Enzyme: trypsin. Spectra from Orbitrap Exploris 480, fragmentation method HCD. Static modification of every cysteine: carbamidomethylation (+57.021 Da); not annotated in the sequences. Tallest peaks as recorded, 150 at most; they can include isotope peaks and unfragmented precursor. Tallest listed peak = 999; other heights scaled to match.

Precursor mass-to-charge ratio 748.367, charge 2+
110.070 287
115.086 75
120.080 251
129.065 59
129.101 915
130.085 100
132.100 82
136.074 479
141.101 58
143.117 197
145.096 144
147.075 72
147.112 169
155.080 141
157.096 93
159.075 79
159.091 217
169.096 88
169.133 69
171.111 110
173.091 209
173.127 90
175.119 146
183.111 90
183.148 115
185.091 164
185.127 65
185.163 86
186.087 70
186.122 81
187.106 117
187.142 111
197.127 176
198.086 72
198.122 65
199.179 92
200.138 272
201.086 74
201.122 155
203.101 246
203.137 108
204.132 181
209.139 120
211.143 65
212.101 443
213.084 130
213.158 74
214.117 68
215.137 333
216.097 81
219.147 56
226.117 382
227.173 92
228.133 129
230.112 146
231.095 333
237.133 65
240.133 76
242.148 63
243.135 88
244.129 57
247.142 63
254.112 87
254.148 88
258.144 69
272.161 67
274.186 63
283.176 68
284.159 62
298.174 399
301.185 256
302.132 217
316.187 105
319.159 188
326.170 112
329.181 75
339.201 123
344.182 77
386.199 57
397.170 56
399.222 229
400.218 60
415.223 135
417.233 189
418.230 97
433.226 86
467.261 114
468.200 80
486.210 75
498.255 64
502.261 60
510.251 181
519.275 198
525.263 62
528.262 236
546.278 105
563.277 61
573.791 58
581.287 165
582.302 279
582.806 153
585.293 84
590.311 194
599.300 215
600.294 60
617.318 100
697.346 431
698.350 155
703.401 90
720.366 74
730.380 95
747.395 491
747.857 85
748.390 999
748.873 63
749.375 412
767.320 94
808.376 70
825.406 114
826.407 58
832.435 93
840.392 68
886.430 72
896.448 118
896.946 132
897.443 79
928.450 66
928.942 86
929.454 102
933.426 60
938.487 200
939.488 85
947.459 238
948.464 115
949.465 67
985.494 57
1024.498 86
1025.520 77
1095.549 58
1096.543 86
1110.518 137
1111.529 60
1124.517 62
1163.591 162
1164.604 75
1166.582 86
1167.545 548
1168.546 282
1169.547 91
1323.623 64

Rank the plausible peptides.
{"ATGVGYDELATVN[Deamidated]GK": "99%"}

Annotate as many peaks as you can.
y1+ = 147.11 | y2+ = 204.13 | y3+ = 319.16 | y4+ = 418.23 | y5+ = 519.28 | y6+ = 590.31 | y7+ = 703.40 | y8+ = 832.44 | y9+ = 947.46 | y10+ = 1110.52 | y11+ = 1167.55 | y13+ = 1323.62 | b2+ = 173.09 | b3+ = 230.11 | b4+ = 329.18 | b5+ = 386.20 | y1-H2O+ = 129.10 | y1-NH3+ = 130.09 | y2-H2O+ = 186.12 | y2-NH3+ = 187.11 | y3-NH3+ = 302.13 | y4-H2O+ = 400.22 | b2-H2O+ = 155.08 | b3-H2O+ = 212.10 | a2+ = 145.10 | a4+ = 301.19 | int. GVG = 214.12 | int. TGV-H2O = 240.13 | int. TGV = 258.14 | Imm-Y = 136.07 | y9+ iso1 = 948.46 | y9+ iso2 = 949.47 | y10+ iso1 = 1111.53 | y11+ iso1 = 1168.55 | y11+ iso2 = 1169.55